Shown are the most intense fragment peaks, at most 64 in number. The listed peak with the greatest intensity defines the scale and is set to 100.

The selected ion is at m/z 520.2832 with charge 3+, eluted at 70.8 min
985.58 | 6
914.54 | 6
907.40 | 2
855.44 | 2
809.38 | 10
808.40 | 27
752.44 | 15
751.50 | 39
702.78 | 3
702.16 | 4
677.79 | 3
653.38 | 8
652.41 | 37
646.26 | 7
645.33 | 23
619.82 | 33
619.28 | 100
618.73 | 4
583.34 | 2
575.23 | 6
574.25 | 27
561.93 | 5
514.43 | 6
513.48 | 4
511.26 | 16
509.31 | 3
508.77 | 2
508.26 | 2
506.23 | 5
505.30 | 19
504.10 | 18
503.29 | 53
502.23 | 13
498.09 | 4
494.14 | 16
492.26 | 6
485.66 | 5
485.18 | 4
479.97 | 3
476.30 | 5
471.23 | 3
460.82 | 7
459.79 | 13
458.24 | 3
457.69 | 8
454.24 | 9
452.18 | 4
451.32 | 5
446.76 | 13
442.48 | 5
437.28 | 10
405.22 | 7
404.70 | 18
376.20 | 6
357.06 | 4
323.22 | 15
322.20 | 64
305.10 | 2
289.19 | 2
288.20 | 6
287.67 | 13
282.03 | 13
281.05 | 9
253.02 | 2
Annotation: 322.20 y2, 437.28 y3, 574.25 y4, 287.67 y4^2, 645.33 y5, 808.40 y6, 404.70 y6^2, 907.40 y7, 454.24 y7^2, 505.30 b2, 652.41 b3, 751.50 b4, 914.54 b5, 985.58 b6, 561.93 b7^2, 619.28 b8^2, 506.23 b2 13C, 575.23 y4 13C, 646.26 y5 13C, 653.38 b3 13C, 752.44 b4 13C, 809.38 y6 13C
Ranking:
1. [TMTpro]-TVFVYAHDFR | secure
Modifications: a TMTpro tag on the N-terminus
Elemental formula: C68[13C]7H108N16[15N]2O18
Error: +0.8 ppm
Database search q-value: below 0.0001
Precursor neutral mass: 1557.828 Da

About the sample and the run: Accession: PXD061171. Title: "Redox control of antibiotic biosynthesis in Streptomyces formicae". This sample is of Streptomyces formicae origin. The sample: material: whole-cell biomass; medium: SFM agar; time: 5 days growth. The peptides come from proteins digested with trypsin. Peptides were fragmented with CID and the spectra were recorded on Orbitrap Eclipse. Expect fragment mass errors of up to 0.5 m/z.